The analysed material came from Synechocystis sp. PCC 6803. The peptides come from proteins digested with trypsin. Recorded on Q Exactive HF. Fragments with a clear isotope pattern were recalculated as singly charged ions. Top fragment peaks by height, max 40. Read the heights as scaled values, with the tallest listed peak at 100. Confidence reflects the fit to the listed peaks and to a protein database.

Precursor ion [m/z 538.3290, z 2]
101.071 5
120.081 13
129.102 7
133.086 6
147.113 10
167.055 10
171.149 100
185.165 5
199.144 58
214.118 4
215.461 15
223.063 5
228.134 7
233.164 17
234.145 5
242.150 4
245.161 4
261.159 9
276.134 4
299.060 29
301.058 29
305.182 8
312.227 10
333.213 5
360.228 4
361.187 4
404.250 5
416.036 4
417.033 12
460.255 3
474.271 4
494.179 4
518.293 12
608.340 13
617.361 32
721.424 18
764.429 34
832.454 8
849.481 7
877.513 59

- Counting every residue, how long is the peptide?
  A total of 10 residues.

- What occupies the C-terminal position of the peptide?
  Lysine (K).

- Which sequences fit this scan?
  * VVLFVNVASK, probability 0.99

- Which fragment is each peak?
  120.081 immonium F | 129.102 y1-H2O | 147.113 y1 | 171.149 a2 | 199.144 b2 | 214.118 internal-VN | 233.164 internal-LF-CO | 234.145 y2 | 261.159 internal-LF | 305.182 y3 | 312.227 b3 | 360.228 internal-VLF | 361.187 internal-FVN | 404.250 y4 | 460.255 internal-FVNV | 474.271 internal-LFVN | 518.293 y5 | 617.361 y6 | 764.429 y7 | 877.513 y8

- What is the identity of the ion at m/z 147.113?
  m/z 147.113, ion y1, the last residue (K), charge 1+.